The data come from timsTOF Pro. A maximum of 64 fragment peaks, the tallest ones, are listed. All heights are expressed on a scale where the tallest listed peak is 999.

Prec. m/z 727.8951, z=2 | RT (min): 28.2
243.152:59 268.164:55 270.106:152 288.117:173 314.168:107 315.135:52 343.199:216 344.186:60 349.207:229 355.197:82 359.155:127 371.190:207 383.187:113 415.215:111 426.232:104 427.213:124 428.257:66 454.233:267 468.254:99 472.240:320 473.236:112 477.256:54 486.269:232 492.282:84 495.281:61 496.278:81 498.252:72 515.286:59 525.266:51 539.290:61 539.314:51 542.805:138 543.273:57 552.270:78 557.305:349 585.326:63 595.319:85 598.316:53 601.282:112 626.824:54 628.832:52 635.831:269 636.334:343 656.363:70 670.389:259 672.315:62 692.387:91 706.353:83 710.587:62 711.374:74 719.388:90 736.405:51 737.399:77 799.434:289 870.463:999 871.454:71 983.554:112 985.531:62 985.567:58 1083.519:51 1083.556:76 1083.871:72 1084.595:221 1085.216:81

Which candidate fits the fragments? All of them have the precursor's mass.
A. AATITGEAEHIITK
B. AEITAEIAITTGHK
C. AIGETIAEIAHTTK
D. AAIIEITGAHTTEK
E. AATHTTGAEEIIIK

Pick C, AIGETIAEIAHTTK. Matched b and y ions stand at 2 for A, 5 for B, 16 for C, 1 for D and 1 for E.

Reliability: high, 99%
Matched peaks:
GET-H2O internal: 270.106
GET internal: 288.117
a4: 343.199
y3: 349.207
b4: 371.190
b5-H2O: 454.233
y4-H2O: 468.254
b5: 472.240
y4: 486.269
y9++: 492.282
y5-H2O: 539.290
y10++: 542.805
y5: 557.305
b6: 585.326
b12-H2O++: 595.319
y11-H2O++: 598.316
y12-H2O++: 626.824
y12++: 635.831
y12++ 13C: 636.334
b7: 656.363
y6: 670.389
y13++: 692.387
parent-NH3++: 719.388
y7: 799.434
y8: 870.463
y9: 983.554
y10: 1084.595